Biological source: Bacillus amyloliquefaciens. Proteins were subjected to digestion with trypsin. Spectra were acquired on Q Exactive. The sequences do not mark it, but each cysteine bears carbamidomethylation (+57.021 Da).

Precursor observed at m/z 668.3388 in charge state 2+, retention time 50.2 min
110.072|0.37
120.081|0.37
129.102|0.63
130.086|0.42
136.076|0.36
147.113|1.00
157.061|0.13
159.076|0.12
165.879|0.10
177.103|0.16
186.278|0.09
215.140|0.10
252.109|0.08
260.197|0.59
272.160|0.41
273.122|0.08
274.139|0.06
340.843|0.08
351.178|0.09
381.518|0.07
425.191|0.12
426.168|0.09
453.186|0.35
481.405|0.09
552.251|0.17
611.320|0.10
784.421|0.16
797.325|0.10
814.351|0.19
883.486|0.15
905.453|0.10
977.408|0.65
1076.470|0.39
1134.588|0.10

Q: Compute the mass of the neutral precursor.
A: 1334.663 Da, obtained as 2 × (m/z − 1.00728).

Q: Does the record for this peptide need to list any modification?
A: None.

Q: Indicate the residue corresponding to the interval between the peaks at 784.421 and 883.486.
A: That is a gap of 99.065, so it matches valine (V) (residue mass 99.068).

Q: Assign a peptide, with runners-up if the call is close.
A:
1. NSGGHVFDYVIK (very strong, 99%)

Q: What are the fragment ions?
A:
147.113 y1
977.408 b9
129.102 y1-18
260.197 y2
130.086 y1-17
1076.470 b10
120.081 imm(F)
110.072 imm(H)
136.076 imm(Y)
453.186 b5
814.351 b8
552.251 b6
784.421 y6
883.486 y7
425.191 a5
797.325 b8-17
1134.588 y10
611.320 y11(2+)
426.168 internal-FDY
351.178 internal-GGHV
252.109 internal-GGH

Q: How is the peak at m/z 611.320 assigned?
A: m/z 611.320 is labelled y11(2+), which refers to the last 11 residues (SGGHVFDYVIK), charge 2+.

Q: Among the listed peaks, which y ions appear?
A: y1, y2, y6, y7, y10 and y11.

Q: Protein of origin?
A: Alpha-acetolactate decarboxylase (alsD, M9TJ00), residues 200 to 211 (other genes whose proteins hold it: 1).

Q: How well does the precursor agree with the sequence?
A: From the calculated m/z, 668.3382, an error of +0.9 ppm follows.